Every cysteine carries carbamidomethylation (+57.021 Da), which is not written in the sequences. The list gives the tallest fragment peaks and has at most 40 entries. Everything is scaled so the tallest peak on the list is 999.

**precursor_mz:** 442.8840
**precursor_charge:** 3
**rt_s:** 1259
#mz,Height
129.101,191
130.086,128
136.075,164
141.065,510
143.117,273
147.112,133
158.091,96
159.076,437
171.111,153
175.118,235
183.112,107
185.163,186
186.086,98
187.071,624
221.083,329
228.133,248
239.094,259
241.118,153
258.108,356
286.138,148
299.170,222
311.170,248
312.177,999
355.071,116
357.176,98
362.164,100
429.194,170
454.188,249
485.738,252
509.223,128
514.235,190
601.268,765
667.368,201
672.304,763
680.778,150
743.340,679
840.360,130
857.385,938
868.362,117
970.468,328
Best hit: ADAVINAASSDHR [99%]
Mods: none
Elemental formula: C53H87N19O21
Theoretical neutral mass: 1325.6324 Da
Intensity explained: 70%
Residues the ladder does not order: A1-D2, S10-D11
Peak labels:
- 143.117: internal AV-CO
- 158.091: y1-NH3
- 159.076: a2
- 171.111: internal AV
- 175.118: y1
- 186.086: internal NA
- 187.071: b2
- 228.133: internal IN
- 258.108: b3
- 286.138: internal DAV
- 299.170: internal INA
- 312.177: y2
- 357.176: b4
- 429.194: y8²⁺
- 485.738: y9²⁺
- 514.235: y4
- 601.268: y5
- 672.304: y6
- 743.340: y7
- 840.360: y8-NH3
- 857.385: y8
- 970.468: y9

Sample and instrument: Protein digestion was performed with trypsin. Fragmentation: HCD; instrument: LTQ Orbitrap Elite.